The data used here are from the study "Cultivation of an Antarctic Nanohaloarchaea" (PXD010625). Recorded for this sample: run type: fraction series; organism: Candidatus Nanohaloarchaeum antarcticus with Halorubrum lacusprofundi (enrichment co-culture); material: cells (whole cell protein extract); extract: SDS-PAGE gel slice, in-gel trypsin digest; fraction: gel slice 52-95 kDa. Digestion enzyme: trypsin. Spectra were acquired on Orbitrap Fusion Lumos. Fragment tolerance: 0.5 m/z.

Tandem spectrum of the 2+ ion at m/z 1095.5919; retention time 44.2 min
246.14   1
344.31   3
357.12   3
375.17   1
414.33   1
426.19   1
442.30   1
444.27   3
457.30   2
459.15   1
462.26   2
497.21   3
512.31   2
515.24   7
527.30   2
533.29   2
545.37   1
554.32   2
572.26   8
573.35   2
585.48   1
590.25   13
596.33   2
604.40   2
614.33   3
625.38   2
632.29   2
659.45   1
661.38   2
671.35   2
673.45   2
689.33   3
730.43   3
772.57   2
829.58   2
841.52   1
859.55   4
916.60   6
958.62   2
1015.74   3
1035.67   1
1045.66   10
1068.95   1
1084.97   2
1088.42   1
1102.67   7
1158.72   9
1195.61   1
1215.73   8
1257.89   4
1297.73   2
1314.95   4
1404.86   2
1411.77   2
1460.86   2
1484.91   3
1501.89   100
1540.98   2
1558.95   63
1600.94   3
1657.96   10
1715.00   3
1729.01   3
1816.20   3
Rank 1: (cam)-TSESAGVPFVISVSVANSILR 0.60 / TSE(cam)SAGVPFVISVSVANSILR 0.05 / anything else 0.35
Localization is not certain.
Identified fragments for the leading candidate:
673.45	y_6+
859.55	y_8+ +SV
958.62	y_9+ +V
1045.66	y_10+ +S
1158.72	y_11+ +I
1257.89	y_12+ +V
1404.86	y_13+ +F
1501.89	y_14+ +P
1600.94	y_15+ +V
1657.96	y_16+ +G
1729.01	y_17+ +A
1816.20	y_18+ +S
246.14	b_2+ +(cam)-TS
375.17	b_3+ +E
462.26	b_4+ +S
533.29	b_5+ +A
590.25	b_6+ +G
689.33	b_7+ +V
1484.91	y_14-NH3+
357.12	b_3-H2O+
444.27	b_4-H2O+
515.24	b_5-H2O+
572.26	b_6-H2O+
671.35	b_7-H2O+
573.35	b_6-H2O+ iso1